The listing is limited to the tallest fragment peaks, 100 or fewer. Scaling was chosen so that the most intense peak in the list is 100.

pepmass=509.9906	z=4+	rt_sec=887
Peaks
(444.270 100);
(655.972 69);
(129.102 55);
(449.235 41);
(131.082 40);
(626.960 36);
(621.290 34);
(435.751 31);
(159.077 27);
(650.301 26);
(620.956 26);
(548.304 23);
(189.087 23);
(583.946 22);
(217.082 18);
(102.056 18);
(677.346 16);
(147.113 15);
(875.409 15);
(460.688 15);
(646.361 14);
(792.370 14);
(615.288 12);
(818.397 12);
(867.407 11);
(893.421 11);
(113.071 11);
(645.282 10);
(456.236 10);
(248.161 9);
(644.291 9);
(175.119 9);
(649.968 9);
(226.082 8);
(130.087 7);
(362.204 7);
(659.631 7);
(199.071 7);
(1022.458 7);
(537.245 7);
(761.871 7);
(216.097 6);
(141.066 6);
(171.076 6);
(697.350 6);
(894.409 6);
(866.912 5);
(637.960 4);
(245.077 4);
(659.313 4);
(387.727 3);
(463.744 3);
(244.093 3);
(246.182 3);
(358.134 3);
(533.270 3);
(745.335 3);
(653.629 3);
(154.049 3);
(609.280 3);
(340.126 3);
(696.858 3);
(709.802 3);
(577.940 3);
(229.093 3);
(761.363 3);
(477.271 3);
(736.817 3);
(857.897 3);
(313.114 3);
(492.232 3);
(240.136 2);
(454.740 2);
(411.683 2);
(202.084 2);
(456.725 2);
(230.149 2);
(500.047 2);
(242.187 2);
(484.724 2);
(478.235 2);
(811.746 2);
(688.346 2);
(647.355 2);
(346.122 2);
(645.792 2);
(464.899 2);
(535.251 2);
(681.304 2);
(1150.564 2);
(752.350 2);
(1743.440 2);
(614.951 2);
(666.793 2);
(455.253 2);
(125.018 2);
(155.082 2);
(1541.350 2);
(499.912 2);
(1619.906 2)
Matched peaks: 102.056 imm E, 129.102 y1-H2O, 130.087 y1-NH3, 131.082 a2, 141.066 b2-H2O, 147.113 y1, 159.077 b2, 230.149 y2-H2O, 248.161 y2, 340.126 internal ENN-H2O, 346.122 internal ETD, 358.134 internal ENN, 362.204 y3, 449.235 y4, 464.899 y12+++, 492.232 y17++++, 548.304 y5, 583.946 y15+++, 626.960 y16+++, 655.972 y17+++, 677.346 y6, 688.346 y12-NH3++, 696.858 y12++, 736.817 b13-NH3++, 761.363 y13++, 792.370 y7, 818.397 y14++, 866.912 y15-NH3++, 875.409 y15++, 893.421 y8, 1022.458 y9, 1150.564 y10
Putative IDs:
  ASENNENKKETDEVSNTK: 0.99
Molecular formula: C80H133N25O37
Protein's organism: Homo sapiens
Precursor neutral mass: 2035.933 Da

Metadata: In terms of species, the sample is from Homo sapiens. The sample: strain: HEK293T; medium: DMEM with 10% fetal calf serum and 2 mM glutamine; method: Q Exactive, HCD, label-free. The digestion used trypsin. Precursors were fragmented using HCD.